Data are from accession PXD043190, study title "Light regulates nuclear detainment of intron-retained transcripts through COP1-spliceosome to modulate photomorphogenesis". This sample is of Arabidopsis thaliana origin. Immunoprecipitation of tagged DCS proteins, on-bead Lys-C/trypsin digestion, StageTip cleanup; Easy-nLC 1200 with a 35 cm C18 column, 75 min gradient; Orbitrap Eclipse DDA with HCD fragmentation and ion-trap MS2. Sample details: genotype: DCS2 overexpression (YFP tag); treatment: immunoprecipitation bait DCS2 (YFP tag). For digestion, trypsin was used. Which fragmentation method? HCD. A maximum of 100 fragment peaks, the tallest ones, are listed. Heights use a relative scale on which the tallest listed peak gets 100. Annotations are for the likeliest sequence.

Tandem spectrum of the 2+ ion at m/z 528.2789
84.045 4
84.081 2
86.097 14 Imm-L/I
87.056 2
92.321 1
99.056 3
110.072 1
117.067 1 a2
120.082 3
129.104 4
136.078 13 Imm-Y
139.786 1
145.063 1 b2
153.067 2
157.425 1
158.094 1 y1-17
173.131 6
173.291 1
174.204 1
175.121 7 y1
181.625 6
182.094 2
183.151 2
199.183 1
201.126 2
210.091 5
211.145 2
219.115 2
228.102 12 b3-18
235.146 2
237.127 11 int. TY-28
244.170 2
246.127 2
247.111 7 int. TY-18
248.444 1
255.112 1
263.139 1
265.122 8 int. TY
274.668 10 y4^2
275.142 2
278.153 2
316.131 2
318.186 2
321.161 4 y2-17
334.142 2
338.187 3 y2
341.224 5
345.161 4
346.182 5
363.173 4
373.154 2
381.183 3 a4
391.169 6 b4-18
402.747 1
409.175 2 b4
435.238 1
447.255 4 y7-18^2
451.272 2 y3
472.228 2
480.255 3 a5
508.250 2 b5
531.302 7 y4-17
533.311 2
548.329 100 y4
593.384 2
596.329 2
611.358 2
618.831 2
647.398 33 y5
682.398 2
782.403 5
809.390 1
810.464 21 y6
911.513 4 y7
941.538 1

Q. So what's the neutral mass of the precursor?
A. Result 1054.543 Da; calc: (m/z − 1.00728) × 2.

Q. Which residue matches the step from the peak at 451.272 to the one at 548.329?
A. The spacing comes out at 97.057. That corresponds to proline (P), residue mass 97.053.

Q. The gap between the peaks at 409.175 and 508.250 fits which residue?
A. Gap: 99.075 | Match: valine (V) | Residue mass: 99.068

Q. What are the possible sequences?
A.
* GSTYVPIYR	almost certain

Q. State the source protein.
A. Coatomer subunit alpha-1 (At1g62020, Q94A40), residues 1162 to 1170; it is shared, with other genes numbering 3.